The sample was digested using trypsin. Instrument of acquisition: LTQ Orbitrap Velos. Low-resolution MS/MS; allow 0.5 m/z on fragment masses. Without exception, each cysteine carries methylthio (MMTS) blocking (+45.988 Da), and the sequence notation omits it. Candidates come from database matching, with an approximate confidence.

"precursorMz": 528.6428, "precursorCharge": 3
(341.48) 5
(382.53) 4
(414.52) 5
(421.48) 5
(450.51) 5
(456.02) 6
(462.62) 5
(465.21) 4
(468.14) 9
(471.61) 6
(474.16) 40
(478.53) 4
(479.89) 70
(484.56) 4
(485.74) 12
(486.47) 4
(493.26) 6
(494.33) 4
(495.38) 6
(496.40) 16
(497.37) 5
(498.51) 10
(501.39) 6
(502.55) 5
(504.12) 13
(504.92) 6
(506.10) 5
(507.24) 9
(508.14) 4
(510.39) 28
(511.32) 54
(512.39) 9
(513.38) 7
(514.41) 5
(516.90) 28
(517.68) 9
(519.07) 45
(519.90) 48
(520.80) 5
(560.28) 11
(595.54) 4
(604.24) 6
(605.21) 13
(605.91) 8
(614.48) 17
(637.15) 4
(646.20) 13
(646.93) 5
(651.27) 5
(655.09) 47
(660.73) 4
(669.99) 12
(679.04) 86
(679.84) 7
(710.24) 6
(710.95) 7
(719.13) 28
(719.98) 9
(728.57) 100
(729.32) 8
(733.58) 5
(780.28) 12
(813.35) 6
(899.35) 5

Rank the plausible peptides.
KVEATRPKPVTTKE (99%)

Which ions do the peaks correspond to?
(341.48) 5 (?)
(382.53) 4 (?)
(414.52) 5 (?)
(421.48) 5 (?)
(450.51) 5 (?)
(456.02) 6 (?)
(462.62) 5 (?)
(465.21) 4 (?)
(468.14) 9 (?)
(471.61) 6 (?)
(474.16) 40 (?)
(478.53) 4 (?)
(479.89) 70 (b13^3+)
(484.56) 4 (?)
(485.74) 12 (?)
(486.47) 4 (?)
(493.26) 6 (?)
(494.33) 4 (?)
(495.38) 6 (?)
(496.40) 16 (?)
(497.37) 5 (?)
(498.51) 10 (?)
(501.39) 6 (?)
(502.55) 5 (?)
(504.12) 13 (b9^2+)
(504.92) 6 (?)
(506.10) 5 (?)
(507.24) 9 (?)
(508.14) 4 (?)
(510.39) 28 (?)
(511.32) 54 (b5-H2O)
(512.39) 9 (b5-H2O isotope)
(513.38) 7 (?)
(514.41) 5 (?)
(516.90) 28 (?)
(517.68) 9 (?)
(519.07) 45 (?)
(519.90) 48 (?)
(520.80) 5 (?)
(560.28) 11 (y5-NH3)
(595.54) 4 (?)
(604.24) 6 (?)
(605.21) 13 (?)
(605.91) 8 (?)
(614.48) 17 (y11^2+)
(637.15) 4 (?)
(646.20) 13 (?)
(646.93) 5 (?)
(651.27) 5 (?)
(655.09) 47 (b12^2+)
(660.73) 4 (?)
(669.99) 12 (y12-H2O^2+)
(679.04) 86 (y12^2+)
(679.84) 7 (?)
(710.24) 6 (?)
(710.95) 7 (?)
(719.13) 28 (b13^2+)
(719.98) 9 (?)
(728.57) 100 (y13^2+)
(729.32) 8 (?)
(733.58) 5 (?)
(780.28) 12 (?)
(813.35) 6 (?)
(899.35) 5 (?)

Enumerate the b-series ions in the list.
b9, b12 and b13.